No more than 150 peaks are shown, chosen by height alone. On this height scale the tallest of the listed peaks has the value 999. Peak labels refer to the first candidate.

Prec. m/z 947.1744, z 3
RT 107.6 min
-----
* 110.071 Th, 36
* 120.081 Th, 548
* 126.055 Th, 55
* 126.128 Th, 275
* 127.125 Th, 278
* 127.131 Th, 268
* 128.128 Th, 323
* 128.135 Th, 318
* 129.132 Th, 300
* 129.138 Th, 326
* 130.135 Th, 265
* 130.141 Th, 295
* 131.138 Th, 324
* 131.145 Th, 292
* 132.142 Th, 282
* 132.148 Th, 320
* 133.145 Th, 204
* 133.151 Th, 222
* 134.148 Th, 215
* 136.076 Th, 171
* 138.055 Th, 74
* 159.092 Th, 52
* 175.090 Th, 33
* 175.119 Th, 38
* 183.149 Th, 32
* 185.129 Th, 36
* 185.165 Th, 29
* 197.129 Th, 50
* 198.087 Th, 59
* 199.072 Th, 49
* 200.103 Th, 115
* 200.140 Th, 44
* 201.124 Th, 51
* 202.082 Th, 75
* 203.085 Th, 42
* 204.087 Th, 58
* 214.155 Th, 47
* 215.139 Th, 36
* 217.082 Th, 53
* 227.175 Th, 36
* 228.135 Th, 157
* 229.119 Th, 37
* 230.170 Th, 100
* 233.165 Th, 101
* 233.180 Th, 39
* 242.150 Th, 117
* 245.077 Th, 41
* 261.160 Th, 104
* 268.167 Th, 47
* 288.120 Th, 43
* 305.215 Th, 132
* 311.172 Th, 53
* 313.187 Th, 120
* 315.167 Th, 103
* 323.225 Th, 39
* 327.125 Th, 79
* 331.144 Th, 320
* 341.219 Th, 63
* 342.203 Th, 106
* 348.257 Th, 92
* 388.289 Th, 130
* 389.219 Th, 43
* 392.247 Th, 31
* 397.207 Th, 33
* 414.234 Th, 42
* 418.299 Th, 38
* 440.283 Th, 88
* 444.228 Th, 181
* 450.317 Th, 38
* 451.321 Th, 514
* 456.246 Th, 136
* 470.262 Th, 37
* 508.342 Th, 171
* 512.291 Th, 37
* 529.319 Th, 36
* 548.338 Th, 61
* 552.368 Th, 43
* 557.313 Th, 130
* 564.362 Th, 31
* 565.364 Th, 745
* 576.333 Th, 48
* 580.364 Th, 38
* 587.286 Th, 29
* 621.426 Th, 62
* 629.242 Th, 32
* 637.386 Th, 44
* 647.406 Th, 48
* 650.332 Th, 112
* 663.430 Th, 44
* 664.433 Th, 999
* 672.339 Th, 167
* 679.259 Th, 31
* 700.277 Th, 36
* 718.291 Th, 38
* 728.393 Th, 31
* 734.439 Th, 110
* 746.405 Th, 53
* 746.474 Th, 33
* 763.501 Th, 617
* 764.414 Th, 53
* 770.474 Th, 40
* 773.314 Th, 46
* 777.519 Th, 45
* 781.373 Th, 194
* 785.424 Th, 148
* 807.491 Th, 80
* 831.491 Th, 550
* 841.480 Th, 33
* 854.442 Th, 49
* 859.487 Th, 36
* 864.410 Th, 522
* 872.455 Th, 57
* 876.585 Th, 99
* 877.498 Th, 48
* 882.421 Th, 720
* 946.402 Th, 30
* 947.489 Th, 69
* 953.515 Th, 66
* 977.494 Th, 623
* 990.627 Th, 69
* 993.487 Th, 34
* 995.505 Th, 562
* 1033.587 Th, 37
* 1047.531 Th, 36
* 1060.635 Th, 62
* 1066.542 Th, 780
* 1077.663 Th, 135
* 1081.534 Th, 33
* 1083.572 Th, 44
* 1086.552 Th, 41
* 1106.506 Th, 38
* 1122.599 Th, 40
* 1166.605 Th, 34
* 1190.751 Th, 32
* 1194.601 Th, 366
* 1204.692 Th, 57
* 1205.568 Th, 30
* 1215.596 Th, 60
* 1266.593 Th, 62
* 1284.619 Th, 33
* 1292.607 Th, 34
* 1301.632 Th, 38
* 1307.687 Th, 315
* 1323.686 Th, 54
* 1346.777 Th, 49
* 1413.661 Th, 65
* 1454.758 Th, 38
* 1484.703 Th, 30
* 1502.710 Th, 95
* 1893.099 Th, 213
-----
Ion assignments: 451.321: y1 +K[TMTpro]; 565.364: y2 +N; 664.433: y3 +V; 763.501: y4 +V; 876.585: y5 +L; 990.627: y6 +N; 1077.663: y7 +S; 1190.751: y8 +L; 331.144: b3 +MAQ; 444.228: b4 +L; 557.313: b5 +L; 672.339: b6 +D; 785.424: b7 +L; 872.455: b8 +S; 1086.552: b10 +VD; 1215.596: b11 +E; 1502.710: b14 +SEA; 548.338: y2-NH3; 647.406: y3-NH3; 746.474: y4-NH3; 1060.635: y7-NH3; 854.442: b8-H2O; 953.515: b9-H2O; 1284.619: b12-H2O; 1413.661: b13-H2O; 1484.703: b14-H2O; 175.090: a2; 529.319: a5; 288.120: internal SEA; 313.187: internal AQL; 315.167: internal LSN; 342.203: internal LLD; 414.234: internal SNLV; 470.262: internal QLLD; 120.081: Imm-F; 305.215: whole tag; 126.128: tag reporter; 127.125: tag reporter; 127.131: tag reporter; 128.128: tag reporter; 128.135: tag reporter; 129.132: tag reporter; 129.138: tag reporter; 130.135: tag reporter; 130.141: tag reporter; 131.138: tag reporter; 131.145: tag reporter; 132.142: tag reporter; 132.148: tag reporter; 133.145: tag reporter; 133.151: tag reporter; 134.148: tag reporter
Match: MAQLLDLSVDESEAFLSNLVVNK[TMTpro] (very strong)
PTMs: a TMTpro tag on K23
Molecular formula: C119[13C]7H208N28[15N]2O41S
Error: +0.1 ppm
Precursor neutral mass: 2838.501 Da
Order not shown by the fragments: M1-Q3, V9-D10, S12-A14

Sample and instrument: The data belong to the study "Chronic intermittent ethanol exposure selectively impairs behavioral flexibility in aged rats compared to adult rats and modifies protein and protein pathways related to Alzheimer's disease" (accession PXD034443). The sample derives from Rattus norvegicus. The sample: material: hippocampus; time: young adult (8 weeks old at start); tmt mix: ethanol gavage and water gavage rats; fraction: 2. Digestion was done with trypsin. Spectra were acquired on Q Exactive HF.